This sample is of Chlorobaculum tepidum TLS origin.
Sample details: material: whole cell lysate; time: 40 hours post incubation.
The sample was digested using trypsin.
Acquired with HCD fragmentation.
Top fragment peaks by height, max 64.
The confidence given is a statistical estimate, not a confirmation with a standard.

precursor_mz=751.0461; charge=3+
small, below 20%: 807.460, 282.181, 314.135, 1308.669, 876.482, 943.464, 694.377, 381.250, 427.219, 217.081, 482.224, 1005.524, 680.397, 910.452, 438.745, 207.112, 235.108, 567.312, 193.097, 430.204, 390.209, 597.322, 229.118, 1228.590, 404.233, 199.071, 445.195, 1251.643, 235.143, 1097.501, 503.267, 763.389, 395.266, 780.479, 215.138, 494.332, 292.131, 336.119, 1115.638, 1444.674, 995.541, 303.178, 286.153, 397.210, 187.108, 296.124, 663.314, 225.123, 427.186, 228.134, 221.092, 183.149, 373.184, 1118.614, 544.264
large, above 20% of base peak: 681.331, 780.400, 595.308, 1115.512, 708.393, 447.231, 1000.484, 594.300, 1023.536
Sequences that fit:
  IPTDPAIVSEIDGYVSFGSQR (confidence 0.99)
PTMs: none
Chemical formula: C100H155N25O34
Error: -0.2 ppm
Intensity explained: 90%
Cleavages seen: 14 of 20
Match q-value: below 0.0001
Measured neutral mass: 2250.116 Da
Fragment assignments: y6+ at 681.33, y7+ at 780.40, b6+ at 595.31, y10+ at 1115.51, b7+ at 708.39, y4+ at 447.23, y9+ at 1000.48, y5+ at 594.30, b10+ at 1023.54, b8+ at 807.46, PAI internal at 282.18, PTD internal at 314.14, b13+ at 1308.67, b9-H2O+ at 876.48, y8+ at 943.46, PAIV internal at 381.25, b4+ at 427.22, TD internal at 217.08, PTDPA internal at 482.22, b10-H2O+ at 1005.52, a7+ at 680.40, SF-CO internal at 207.11, SF internal at 235.11, a6+ at 567.31, GY-CO internal at 193.10, y4-NH3+ at 430.20, y3+ at 390.21, PAIVSE internal at 597.32, ID internal at 229.12, y11+ at 1228.59, TD-H2O internal at 199.07, SEID internal at 445.20, b12+ at 1251.64, y10-H2O+ at 1097.50, SFG internal at 292.13, DGY internal at 336.12, y13+ at 1444.67, a10+ at 995.54, y2+ at 303.18, y2-NH3+ at 286.15, DPAI internal at 397.21, VS internal at 187.11, PTD-H2O internal at 296.12, y6-H2O+ at 663.31, GY internal at 221.09, a2+ at 183.15, y3-NH3+ at 373.18, b11-H2O+ at 1118.61